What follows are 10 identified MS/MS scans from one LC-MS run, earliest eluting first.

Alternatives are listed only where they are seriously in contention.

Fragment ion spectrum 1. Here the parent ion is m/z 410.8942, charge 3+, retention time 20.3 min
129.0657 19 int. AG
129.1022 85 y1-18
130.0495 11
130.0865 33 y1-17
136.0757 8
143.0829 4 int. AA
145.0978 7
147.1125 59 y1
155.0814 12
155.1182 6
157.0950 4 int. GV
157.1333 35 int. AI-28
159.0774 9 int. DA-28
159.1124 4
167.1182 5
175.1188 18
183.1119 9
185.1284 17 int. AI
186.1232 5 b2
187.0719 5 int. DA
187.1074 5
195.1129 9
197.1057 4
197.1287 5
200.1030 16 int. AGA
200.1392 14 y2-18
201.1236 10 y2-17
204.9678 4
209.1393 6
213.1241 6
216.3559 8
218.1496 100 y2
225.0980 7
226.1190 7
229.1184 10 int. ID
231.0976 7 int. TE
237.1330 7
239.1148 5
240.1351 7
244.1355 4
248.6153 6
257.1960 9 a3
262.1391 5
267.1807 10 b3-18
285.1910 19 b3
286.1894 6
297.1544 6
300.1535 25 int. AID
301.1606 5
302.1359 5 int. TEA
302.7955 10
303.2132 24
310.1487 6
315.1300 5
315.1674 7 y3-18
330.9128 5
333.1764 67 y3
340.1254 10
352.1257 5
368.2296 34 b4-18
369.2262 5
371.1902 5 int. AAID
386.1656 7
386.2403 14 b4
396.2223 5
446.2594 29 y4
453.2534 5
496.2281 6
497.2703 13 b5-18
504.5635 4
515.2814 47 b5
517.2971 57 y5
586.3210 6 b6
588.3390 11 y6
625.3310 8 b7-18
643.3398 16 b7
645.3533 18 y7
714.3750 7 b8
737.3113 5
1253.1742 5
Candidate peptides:
- KGVTEAGAAIDAK - high
Chemical formula: C52H91N15O19 | Share of listed intensity explained: 74%

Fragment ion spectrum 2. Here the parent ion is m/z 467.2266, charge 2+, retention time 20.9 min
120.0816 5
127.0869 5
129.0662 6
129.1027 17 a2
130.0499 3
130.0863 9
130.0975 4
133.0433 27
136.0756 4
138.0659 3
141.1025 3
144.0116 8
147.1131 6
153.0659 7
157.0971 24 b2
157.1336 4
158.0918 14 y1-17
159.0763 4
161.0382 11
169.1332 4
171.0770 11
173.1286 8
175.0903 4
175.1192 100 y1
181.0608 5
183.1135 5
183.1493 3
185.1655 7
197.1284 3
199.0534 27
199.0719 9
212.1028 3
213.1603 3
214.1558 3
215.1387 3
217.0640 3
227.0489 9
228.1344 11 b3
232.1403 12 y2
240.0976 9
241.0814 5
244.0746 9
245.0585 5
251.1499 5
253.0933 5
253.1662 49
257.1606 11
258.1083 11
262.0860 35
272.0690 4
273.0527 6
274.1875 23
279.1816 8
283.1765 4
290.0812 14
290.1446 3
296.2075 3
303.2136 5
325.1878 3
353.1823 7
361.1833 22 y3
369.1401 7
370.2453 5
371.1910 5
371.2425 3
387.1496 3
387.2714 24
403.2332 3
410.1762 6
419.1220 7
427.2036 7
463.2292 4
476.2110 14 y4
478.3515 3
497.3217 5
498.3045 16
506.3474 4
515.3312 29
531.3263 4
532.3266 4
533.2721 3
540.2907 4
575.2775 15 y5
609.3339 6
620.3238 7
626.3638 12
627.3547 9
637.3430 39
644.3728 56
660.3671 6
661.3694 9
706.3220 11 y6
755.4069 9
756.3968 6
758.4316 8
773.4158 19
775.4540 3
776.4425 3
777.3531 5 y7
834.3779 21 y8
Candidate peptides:
- VGAMVDEGR - high
Chemical formula: C37H64N12O14S | Share of listed intensity explained: 25%
Likely also present: C[Carbamidomethyl]EEQLVR/2 at m/z 467.23, with y2 274.1875, b2 290.0812, y3 387.2714, b3 419.1220, y4 515.3312, y5 644.3728, y6 773.4158

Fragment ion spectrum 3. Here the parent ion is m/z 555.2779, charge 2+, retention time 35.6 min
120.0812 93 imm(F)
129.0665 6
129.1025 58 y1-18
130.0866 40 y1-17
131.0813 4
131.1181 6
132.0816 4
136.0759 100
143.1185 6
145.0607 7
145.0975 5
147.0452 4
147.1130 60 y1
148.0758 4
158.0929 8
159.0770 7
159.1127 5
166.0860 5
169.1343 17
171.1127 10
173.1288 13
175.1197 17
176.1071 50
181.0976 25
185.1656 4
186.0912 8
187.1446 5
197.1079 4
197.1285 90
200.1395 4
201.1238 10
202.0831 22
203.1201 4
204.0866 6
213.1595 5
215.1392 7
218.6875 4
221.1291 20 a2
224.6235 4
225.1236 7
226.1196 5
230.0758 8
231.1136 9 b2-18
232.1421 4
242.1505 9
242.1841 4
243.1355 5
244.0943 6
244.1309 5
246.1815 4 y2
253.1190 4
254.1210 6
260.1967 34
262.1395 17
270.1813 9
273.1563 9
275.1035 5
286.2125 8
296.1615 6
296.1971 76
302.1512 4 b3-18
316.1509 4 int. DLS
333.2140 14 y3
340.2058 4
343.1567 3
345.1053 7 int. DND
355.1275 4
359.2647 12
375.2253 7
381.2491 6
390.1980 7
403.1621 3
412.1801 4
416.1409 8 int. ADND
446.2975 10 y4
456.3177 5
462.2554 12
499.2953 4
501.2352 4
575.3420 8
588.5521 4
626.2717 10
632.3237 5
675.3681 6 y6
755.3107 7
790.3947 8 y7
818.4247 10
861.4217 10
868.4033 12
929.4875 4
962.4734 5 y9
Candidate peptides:
- FTADNDLSVK - high
Chemical formula: C48H76N12O18 | Share of listed intensity explained: 29%
Likely also present: YQGADISIDK/2 at m/z 555.28, with y2 262.1395, y3 375.2253, y4 462.2554, y5 575.3420, y8 818.4247

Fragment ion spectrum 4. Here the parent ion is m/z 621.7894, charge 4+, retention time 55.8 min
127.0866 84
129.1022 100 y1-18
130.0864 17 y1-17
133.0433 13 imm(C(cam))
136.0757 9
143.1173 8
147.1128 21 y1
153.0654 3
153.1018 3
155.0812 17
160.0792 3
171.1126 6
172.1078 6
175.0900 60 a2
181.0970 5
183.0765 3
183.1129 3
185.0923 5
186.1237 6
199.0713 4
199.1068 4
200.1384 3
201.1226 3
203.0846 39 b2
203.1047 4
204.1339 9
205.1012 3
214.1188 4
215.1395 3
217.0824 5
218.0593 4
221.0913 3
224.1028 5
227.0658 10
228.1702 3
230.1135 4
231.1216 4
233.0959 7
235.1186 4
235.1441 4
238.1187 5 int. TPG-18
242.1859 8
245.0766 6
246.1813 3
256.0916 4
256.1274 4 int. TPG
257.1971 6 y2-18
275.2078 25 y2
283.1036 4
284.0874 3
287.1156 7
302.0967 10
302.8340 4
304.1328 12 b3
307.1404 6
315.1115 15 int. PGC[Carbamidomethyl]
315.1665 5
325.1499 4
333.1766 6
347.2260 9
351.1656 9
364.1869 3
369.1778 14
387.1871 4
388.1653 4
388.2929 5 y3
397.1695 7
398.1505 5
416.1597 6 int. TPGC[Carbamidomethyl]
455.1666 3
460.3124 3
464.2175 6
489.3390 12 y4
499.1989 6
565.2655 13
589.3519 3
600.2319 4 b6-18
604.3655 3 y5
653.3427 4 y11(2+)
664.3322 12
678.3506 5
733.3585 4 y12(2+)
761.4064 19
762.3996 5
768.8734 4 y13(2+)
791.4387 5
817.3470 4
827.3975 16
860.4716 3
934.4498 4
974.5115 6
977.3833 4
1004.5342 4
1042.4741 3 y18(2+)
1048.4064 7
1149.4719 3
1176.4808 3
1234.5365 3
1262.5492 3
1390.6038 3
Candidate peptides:
- AMTPGC[Carbamidomethyl]TTQAC[Carbamidomethyl]GLRDEMDTLKK - high
Chemical formula: C99H170N30O36S4 | Share of listed intensity explained: 41%
Likely also present: EDGIYVTMEGK/2 at m/z 621.29, with y2 204.1339, b2 245.0766, b3 302.0967, y3 333.1766, y4 464.2175, y5 565.2655, y6 664.3322, y7 827.3975

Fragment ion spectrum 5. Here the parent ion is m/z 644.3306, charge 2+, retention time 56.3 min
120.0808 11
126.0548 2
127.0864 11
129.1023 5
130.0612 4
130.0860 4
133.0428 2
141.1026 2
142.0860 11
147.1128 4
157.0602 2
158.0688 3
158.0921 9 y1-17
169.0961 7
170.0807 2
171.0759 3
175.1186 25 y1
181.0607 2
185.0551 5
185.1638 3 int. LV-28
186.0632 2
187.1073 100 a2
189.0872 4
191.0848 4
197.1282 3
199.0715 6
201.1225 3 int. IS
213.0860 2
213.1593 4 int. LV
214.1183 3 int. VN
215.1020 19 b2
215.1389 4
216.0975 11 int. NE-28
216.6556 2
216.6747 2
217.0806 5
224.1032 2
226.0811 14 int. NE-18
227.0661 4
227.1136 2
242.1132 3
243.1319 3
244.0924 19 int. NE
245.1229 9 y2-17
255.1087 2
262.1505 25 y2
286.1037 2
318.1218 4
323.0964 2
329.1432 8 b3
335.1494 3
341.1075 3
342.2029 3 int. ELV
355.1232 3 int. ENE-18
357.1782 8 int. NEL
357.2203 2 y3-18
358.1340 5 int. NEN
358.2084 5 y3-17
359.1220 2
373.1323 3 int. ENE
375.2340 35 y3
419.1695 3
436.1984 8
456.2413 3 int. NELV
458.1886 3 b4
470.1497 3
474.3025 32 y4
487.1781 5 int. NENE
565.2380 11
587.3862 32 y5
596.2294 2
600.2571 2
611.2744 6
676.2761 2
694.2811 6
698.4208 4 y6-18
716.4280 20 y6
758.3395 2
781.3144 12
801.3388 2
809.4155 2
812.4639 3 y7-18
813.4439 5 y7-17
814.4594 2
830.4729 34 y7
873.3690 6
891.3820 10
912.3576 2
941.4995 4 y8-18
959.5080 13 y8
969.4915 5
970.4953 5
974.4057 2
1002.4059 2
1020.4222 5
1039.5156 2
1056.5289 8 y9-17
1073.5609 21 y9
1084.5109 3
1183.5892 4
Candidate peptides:
- DVNENELVISR - high
Chemical formula: C53H90N16O21 | Share of listed intensity explained: 66%
Likely also present: ELDRDFDEMSEETC[Carbamidomethyl]R/3 at m/z 644.60, with b2 243.1319, y2 335.1494, y3 436.1984, y4 565.2380, y5 694.2811, y6 781.3144, b7 891.3820, y7 912.3576, b8 1020.4222

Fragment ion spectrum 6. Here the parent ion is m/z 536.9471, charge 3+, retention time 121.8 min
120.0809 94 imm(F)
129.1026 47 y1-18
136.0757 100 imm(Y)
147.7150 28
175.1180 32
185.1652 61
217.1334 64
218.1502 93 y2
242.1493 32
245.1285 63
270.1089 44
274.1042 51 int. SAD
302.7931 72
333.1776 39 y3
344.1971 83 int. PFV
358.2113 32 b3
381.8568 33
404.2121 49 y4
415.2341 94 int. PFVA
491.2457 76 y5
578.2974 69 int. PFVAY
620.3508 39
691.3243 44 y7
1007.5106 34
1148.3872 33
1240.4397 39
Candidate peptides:
- IPFVAYVQAESADAK - fairly high
Chemical formula: C74H113N17O23 | Share of listed intensity explained: 60%

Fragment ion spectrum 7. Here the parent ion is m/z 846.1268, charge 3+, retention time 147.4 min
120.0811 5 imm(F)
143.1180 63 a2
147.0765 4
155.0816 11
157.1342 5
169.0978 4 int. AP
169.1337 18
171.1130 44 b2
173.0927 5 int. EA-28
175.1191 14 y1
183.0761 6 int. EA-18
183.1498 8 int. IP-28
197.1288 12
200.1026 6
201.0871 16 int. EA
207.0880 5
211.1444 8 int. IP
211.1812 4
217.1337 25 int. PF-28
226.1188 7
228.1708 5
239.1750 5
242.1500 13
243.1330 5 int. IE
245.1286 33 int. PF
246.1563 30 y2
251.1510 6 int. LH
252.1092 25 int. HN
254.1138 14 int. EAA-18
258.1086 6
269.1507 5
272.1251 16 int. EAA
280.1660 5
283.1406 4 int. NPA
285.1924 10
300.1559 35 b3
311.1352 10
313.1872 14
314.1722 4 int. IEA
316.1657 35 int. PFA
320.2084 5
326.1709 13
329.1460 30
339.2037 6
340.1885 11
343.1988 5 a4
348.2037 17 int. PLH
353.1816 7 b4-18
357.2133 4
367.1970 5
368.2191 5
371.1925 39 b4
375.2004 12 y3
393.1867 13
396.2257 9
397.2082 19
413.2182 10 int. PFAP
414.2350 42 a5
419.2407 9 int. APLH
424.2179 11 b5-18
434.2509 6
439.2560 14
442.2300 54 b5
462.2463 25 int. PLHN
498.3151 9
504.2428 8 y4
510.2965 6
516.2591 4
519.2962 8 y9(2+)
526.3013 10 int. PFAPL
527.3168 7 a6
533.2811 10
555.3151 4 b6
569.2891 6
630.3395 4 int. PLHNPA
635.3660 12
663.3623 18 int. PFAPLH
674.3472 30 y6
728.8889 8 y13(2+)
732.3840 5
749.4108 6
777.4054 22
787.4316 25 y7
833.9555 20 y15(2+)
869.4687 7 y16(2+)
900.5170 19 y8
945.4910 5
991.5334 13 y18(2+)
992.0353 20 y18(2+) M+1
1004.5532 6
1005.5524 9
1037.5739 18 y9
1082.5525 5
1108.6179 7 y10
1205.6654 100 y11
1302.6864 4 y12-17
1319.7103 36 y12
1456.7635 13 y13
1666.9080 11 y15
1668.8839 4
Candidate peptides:
- GIEAAIPFAPLHNPAHLIGIEEAR - high
Chemical formula: C116H182N32O32 | Share of listed intensity explained: 72%

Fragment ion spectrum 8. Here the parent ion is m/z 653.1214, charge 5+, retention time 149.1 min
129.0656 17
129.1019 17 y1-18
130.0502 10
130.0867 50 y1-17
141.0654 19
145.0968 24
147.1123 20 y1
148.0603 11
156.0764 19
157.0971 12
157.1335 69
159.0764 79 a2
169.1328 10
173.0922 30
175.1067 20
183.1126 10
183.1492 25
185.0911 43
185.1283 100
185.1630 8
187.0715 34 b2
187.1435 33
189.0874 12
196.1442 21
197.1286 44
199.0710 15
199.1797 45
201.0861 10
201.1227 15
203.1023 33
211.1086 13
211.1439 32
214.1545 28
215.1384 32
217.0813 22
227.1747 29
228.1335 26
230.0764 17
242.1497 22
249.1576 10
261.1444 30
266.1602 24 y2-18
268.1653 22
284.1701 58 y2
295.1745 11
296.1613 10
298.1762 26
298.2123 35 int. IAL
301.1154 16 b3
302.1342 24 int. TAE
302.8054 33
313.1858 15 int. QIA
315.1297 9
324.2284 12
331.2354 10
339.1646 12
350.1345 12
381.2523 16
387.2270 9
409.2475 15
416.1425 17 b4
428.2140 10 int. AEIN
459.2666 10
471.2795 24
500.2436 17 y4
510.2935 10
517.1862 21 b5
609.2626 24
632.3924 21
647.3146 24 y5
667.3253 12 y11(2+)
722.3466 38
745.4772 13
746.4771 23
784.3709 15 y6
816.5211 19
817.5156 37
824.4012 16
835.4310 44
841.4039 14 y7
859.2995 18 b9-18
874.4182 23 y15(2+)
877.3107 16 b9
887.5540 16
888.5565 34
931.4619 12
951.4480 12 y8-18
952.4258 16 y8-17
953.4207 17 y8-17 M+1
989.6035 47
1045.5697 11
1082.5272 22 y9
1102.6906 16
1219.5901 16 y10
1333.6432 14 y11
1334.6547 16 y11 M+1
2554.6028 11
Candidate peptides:
- DANDTGSSEVQIALLTAEINHLQGHFSEHK - high
Chemical formula: C139H217N41O50 | Share of listed intensity explained: 30%
Likely also present: TTLTAAITTVLAK/2 at m/z 652.39, with b2 203.1023, y3 331.2354, y6 632.3924, y7 745.4772, y8 816.5211, y9 887.5540

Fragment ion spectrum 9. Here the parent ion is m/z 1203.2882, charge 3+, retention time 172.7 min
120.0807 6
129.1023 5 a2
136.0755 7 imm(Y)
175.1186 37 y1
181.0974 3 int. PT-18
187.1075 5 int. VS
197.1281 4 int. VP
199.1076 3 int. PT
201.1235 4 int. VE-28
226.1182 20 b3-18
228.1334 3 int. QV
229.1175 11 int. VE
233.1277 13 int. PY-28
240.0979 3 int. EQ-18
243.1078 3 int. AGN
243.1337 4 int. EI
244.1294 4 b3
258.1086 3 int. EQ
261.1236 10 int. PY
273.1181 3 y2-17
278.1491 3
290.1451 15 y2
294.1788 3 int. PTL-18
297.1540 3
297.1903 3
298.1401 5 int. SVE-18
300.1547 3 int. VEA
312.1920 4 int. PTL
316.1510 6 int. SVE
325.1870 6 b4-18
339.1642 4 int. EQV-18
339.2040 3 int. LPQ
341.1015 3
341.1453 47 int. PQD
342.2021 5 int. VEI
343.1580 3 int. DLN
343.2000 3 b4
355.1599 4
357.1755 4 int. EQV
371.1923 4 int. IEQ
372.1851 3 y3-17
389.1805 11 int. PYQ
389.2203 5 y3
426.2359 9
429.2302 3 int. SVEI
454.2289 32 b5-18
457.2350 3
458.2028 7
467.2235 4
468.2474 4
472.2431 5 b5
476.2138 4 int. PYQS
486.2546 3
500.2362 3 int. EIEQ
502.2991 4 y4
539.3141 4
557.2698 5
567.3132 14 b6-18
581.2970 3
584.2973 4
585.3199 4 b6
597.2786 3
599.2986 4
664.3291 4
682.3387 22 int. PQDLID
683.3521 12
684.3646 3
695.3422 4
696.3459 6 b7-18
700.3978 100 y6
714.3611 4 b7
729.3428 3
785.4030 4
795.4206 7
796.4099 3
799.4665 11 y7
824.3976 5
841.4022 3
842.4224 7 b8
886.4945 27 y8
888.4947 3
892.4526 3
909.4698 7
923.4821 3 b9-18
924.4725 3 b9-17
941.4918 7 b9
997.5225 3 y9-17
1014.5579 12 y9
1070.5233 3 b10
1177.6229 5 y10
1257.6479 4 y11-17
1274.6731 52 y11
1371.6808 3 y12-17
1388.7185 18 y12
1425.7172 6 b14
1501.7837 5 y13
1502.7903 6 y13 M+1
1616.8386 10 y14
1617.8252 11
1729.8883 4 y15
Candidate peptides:
- GVSVEIEQVEAGNLPQDLIDLNPYQSVPTLVDR - high
Chemical formula: C158H255N41O55 | Share of listed intensity explained: 82%

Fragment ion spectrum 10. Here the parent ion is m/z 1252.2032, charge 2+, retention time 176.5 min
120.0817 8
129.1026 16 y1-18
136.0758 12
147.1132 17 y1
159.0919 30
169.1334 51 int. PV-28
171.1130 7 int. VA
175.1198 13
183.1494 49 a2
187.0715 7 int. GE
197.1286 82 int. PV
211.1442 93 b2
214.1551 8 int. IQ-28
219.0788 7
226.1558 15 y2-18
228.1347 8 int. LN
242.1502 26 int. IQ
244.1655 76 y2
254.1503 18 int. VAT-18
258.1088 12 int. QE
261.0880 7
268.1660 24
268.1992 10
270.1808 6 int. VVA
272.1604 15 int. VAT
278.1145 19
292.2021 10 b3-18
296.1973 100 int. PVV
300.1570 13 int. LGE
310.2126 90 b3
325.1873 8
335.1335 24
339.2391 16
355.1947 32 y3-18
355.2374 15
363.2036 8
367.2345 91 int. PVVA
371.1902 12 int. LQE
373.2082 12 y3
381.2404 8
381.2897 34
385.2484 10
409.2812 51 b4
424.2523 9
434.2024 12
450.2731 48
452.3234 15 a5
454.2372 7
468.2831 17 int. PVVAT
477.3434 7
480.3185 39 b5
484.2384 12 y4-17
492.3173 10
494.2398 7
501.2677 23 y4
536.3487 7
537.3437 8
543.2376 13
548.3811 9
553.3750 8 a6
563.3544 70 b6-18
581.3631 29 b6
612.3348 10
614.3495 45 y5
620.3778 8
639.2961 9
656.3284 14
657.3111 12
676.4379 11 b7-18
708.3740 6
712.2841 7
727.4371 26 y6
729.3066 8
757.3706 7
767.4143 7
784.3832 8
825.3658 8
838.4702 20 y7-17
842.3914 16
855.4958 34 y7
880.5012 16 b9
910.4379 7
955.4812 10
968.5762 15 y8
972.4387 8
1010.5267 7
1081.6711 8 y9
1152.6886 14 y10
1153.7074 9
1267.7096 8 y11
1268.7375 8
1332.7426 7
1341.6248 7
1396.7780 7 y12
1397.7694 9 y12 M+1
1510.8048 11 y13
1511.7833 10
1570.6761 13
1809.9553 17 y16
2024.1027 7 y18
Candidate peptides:
- LPVVATLGELNEDALIQILQEPK - high
Chemical formula: C113H191N27O36 | Share of listed intensity explained: 70%

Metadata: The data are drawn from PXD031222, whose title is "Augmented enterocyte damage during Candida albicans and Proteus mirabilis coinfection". Species listed for the study: Candida albicans and Proteus mirabilis HI4320. Sample details: strain: HI4320; medium: KBM cell culture medium; treatment: none (unconditioned medium); time: 5 h. Protease for the digest: trypsin. Run on Q Exactive HF.